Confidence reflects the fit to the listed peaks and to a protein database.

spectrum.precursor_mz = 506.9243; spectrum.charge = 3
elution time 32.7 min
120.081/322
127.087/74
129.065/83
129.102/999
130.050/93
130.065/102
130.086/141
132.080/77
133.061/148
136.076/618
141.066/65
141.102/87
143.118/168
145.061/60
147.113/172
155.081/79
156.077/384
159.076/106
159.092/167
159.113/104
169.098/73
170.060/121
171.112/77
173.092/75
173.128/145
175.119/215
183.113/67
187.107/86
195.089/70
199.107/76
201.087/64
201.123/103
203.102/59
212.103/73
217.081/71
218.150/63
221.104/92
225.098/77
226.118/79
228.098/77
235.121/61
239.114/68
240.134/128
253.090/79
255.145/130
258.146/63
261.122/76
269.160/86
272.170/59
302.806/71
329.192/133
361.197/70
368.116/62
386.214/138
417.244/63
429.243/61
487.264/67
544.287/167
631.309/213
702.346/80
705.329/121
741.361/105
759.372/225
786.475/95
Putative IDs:
* GSGTVSSALGASGTGGPR 90%
Chemical formula: C60H103N21O25
Monoisotopic mass: 1517.7434 Da
Intensity explained: 19%
Bonds covered: 10 of 17
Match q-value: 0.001
Protein match: Uncharacterized protein (CNMCM8927_005679, A0AAN5YRC4)
Measured neutral mass: 1517.751 Da
Residues whose order the peaks leave open: G1-S2, G3-L9
Peak annotations: b2 = 145.061, y1 = 175.119, y2-NH3 = 255.145, y2 = 272.170, y3 = 329.192, y4 = 386.214, y5 = 487.264, y6 = 544.287, y7 = 631.309, y8 = 702.346, y9-H2O = 741.361, y9 = 759.372

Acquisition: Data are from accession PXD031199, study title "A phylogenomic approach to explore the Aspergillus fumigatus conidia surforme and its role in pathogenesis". Sample details: material: conidial surface peptides (trypsin shaving); medium: potato dextrose agar. Digestion enzyme: trypsin. Tandem mass spectra were obtained on Q Exactive HF.